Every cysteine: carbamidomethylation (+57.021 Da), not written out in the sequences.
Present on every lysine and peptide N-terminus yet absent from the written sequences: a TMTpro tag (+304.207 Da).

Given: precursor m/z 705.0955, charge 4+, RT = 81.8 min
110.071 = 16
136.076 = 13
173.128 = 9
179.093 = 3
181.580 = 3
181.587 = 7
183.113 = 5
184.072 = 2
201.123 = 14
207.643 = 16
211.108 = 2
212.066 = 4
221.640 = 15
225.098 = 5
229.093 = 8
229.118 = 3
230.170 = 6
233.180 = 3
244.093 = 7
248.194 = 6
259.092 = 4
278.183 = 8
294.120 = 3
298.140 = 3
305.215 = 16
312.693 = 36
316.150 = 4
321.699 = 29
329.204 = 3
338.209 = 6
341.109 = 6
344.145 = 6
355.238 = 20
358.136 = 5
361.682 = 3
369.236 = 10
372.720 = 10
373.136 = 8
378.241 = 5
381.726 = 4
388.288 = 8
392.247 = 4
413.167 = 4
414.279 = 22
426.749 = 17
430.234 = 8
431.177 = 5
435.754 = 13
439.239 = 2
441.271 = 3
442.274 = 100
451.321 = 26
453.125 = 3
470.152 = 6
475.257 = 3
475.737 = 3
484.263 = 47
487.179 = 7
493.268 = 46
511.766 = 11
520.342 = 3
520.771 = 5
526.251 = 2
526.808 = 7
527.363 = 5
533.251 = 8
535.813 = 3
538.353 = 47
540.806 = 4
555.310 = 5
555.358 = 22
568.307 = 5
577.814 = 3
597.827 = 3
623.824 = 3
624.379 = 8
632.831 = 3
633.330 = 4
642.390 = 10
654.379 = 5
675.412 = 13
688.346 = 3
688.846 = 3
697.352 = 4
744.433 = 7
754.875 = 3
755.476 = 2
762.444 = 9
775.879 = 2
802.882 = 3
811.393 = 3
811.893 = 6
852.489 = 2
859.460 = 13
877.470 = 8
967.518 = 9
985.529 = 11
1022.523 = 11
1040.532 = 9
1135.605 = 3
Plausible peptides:
- HISLDDINNEEIYDS[+79.9663]HSK 80%
- HIS[+79.9663]LDDINNEEIYDSHSK 15%
Too few site-determining ions to place the modification firmly.
Protein match: Uncharacterized protein (PF3D7_1312800, Q8IEJ4); Position in protein: 1553-1570; Protein's organism: Plasmodium falciparum
Labelled peaks for the leading candidate: 442.274: b(1), 484.263: b(6)-H2O^2+, 538.353: y(2), 493.268: b(6)^2+, 312.693: b(3)-H2O^2+, 321.699: b(3)^2+, 451.321: y(1), 414.279: a(1), 555.358: b(2), 426.749: b(5)-H2O^2+, 110.071: immonium H, 305.215: tag ion, 221.640: b(1)^2+, 201.123: int IS, 435.754: b(5)^2+, 859.460: y(5)-H3PO4, 136.076: immonium Y, 675.412: y(3), 511.766: y(6)-H3PO4^2+, 1022.523: y(6)-H3PO4, 985.529: b(6), 372.720: y(4)-H3PO4^2+, 369.236: b(4)-H2O^2+, 642.390: b(3), 173.128: int IS-CO, 967.518: b(6)-H2O, 373.136: int NEE, 278.183: b(2)^2+, 229.093: int NN, 430.234: y(5)-H3PO4^2+, 624.379: b(3)-H2O, 244.093: int NE, 487.179: int NNEE, 744.433: y(4)-H3PO4, 344.145: int LDD, 338.209: y(3)^2+, 358.136: int NNE, 225.098: int HS, 431.177: int SLDD, 568.307: y(7)-H3PO4^2+, 527.363: a(2), 183.113: int IS-H2O, 378.241: b(4)^2+, 259.092: int EE, 316.150: int SLD, 633.330: y(8)-H3PO4^2+ iso1, 540.806: b(7)-H2O^2+, 697.352: y(9)-H3PO4^2+, 597.827: b(8)-H2O^2+, 632.831: y(8)-H3PO4^2+, 520.342: y(2)-H2O, 1135.605: y(7)-H3PO4, 229.118: int LD, 329.204: y(3)-H2O^2+, 298.140: int SLD-H2O, 811.393: y(11)-H3PO4^2+, 852.489: b(5)-H2O, 755.476: b(4)

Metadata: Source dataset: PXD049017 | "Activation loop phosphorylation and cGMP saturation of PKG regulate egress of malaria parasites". Derived from Plasmodium falciparum 3D7. The study examines how stimulation loop phosphorylation (T695) and cGMP binding regulate the Plasmodium falciparum cGMP-dependent protein kinase PKG during egress. Schizonts from a PKG-GFP control line and rapamycin-treated T695A and T695E mutant lines were synchronised with compound 2, released for 15 minutes, and profiled by TMTpro 18-plex phosphoproteomics. All conditions are mixed in each run. Sample conditions: strain: 3D7; material: schizonts; treatment: compound 2 for 2 h then washout for 15 min; extract: phosphopeptides (SMOAC TiO2 and Fe-NTA), high pH reversed-phase fraction; tmt mix: PKG-GFP control, pkg T695A and pkg T695E lines (rapamycin treated), 3 biological x 2 technical replicates; fraction: 4. For digestion, trypsin was used. Acquisition: HCD on Orbitrap Eclipse.